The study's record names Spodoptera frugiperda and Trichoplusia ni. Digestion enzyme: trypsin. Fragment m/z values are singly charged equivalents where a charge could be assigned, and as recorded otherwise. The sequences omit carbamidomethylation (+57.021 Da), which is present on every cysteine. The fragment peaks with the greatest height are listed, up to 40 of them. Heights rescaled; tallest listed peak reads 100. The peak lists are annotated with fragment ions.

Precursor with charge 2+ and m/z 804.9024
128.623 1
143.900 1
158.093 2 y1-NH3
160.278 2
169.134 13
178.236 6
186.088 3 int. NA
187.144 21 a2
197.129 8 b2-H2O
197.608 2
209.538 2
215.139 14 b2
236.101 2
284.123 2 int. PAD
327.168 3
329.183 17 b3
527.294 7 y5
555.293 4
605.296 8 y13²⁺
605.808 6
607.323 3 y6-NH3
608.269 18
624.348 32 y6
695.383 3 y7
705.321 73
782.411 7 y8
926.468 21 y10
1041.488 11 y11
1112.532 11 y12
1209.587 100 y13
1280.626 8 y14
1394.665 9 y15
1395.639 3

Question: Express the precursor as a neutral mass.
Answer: It is 1607.790 Da, since (m/z − 1.00728) × 2 gives that value.

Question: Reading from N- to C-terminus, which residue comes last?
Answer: Arginine [R].

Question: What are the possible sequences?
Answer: TINAPADGSSAPPSPAR (firm)

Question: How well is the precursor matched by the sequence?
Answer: Theory gives m/z 804.9025; the error is then -0.1 ppm.